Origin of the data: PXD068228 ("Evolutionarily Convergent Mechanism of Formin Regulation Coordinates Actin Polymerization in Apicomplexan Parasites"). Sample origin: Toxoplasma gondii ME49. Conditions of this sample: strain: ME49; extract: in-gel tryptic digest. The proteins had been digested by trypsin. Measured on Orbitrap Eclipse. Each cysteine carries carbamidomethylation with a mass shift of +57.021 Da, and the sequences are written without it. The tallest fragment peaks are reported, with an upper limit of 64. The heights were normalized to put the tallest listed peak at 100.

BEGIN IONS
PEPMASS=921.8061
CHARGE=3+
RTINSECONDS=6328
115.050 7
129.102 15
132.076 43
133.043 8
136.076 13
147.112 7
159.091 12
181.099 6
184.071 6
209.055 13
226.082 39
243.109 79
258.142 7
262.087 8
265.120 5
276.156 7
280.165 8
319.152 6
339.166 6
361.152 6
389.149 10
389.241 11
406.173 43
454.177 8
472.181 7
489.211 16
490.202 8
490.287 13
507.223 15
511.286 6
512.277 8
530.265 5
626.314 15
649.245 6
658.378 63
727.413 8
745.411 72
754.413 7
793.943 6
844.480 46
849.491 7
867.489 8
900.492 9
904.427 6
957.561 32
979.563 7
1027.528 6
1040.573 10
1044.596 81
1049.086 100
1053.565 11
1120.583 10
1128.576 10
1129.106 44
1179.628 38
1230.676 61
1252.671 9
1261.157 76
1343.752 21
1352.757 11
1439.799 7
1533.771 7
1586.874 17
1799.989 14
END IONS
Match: NQYTCPTVNVDKLWSLVSPATLEK [0.99]
Mods: only the fixed ones; Molecular formula: C123H195N31O39S; Calculated mass: 2762.3949 Da; Share of listed intensity explained: 82%; Source protein: Ribosomal protein RPL27A (RPL27A, A0A125YTM2); Protein's organism: Toxoplasma gondii
Fragment ions: 129.102 y1-H2O; 133.043 imm C(cam); 136.076 imm Y; 147.112 y1; 159.091 imm W; 226.082 b2-NH3; 243.109 b2; 258.142 y2-H2O; 262.087 TC internal; 265.120 YT internal; 276.156 y2; 389.149 b3-NH3; 389.241 y3; 406.173 b3; 489.211 b4-H2O; 490.287 y4; 507.223 b4; 511.286 PTVNV internal; 626.314 PTVNVD internal; 649.245 b5-H2O; 658.378 y6; 745.411 y7; 793.943 y14++; 844.480 y8; 900.492 y16++; 957.561 y9; 1040.573 y19-NH3++; 1044.596 y10; 1049.086 y19++; 1120.583 y20-NH3++; 1128.576 b20-H2O++; 1129.106 y20++; 1179.628 y21++; 1230.676 y11; 1261.157 y22++; 1343.752 y12; 1586.874 y14; 1799.989 y16